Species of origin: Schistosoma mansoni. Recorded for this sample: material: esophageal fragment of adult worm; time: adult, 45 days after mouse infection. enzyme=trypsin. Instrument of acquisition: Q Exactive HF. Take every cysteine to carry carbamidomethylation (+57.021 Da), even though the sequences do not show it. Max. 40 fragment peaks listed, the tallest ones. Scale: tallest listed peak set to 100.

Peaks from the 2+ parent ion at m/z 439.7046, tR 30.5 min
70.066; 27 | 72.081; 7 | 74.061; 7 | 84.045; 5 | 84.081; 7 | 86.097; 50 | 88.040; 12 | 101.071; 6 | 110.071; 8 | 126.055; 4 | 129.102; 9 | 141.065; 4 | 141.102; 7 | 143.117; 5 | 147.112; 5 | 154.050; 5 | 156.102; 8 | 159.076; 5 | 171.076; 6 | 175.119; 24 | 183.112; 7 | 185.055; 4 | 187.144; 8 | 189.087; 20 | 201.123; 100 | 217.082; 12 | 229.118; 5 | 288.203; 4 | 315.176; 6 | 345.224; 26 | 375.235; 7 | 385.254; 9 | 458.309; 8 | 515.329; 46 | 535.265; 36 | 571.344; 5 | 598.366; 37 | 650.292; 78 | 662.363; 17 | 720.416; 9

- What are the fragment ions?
  175.12 is y1+; 288.20 is y2+; 375.24 is y3+; 535.27 is y4+; 650.29 is y5+; 229.12 is b2+; 88.04 is a1+; 201.12 is a2+; 86.10 is L/I immonium

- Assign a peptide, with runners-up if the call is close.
  DIDCSIR
Match probability: 0.99
Apparently also in the isolation window: SEM[+15.9949]GLGLR, charge 2, m/z 439.72; its peaks: 217.08 is b2+; 345.22 is y3+; 458.31 is y4+; 515.33 is y5+; 662.36 is y6+